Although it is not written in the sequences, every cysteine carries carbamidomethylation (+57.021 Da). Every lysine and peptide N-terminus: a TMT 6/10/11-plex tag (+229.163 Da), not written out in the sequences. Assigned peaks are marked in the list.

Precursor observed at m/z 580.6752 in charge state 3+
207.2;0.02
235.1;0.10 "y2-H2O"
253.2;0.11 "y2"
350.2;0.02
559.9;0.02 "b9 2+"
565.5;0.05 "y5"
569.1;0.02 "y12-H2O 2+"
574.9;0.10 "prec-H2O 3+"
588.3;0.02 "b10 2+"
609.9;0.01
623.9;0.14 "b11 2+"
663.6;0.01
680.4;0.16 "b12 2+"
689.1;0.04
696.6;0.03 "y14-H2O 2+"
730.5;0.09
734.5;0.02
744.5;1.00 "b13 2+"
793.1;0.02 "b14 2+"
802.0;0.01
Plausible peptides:
  TVRPLPGPAGALQPH | 90%
Calculated mass: 1739.0045 Da | Mass error: -0.4 ppm | Bond coverage: 6 of 14 | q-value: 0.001 | Source protein: Cullin-associated NEDD8-dissociated protein 1 (PAPYR_1660, A0ABQ8UUC3) | Measured neutral mass: 1739.004 Da | Cleavage: one end was not made by the enzyme

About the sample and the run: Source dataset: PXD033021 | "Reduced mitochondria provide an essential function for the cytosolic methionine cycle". The sample under study is from Paratrimastix pyriformis. Conditions of this sample: material: cells; tmt channels: differential centrifugation subcellular fractions (LOPIT). Digestion: trypsin. For these measurements the instrument was Orbitrap Fusion and fragmentation was done by CID. Expect fragment mass errors of up to 0.5 m/z.